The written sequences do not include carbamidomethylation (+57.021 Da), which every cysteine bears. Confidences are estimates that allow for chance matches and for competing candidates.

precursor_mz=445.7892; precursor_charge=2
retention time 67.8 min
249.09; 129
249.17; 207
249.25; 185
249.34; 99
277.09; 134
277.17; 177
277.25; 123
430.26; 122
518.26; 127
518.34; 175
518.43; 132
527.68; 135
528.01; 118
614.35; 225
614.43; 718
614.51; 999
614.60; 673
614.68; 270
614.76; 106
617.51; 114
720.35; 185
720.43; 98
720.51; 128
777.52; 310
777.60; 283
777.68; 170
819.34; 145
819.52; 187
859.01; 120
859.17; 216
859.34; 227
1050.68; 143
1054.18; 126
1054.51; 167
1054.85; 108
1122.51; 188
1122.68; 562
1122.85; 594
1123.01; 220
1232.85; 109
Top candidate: IYQLLIK (0.90)
Calculated monoisotopic mass: 889.5637 Da
Precursor error: +0.2 ppm
Intensity explained: 20%
Backbone bonds with an ion: 3 of 6
Protein: Uncharacterized protein (TS59_0325, A0AAE2JT25)
Location: 164-170
Neutral mass: 889.564 Da
Peak assignments:
- y5, 614.51
- y6, 777.52
- a2, 249.17
- b2, 277.17
- b4, 518.34

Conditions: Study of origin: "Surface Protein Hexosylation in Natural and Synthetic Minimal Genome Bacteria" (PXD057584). Species listed for the study: Mycoplasmoides genitalium G37 and Mycoplasma mycoides subsp. capri str. GM12. Experimental condition: strain: JCVI-Syn3A; material: membrane-enriched cell fraction; genotype: synthetic minimal genome; medium: SP4 medium with 3 mg/mL maltose; time: stationary phase; extract: trypsin/Lys-C digest, C18 cleanup. Protease: trypsin. Spectra from LTQ Orbitrap Velos Pro. Fragment m/z values are accurate only to about 0.5.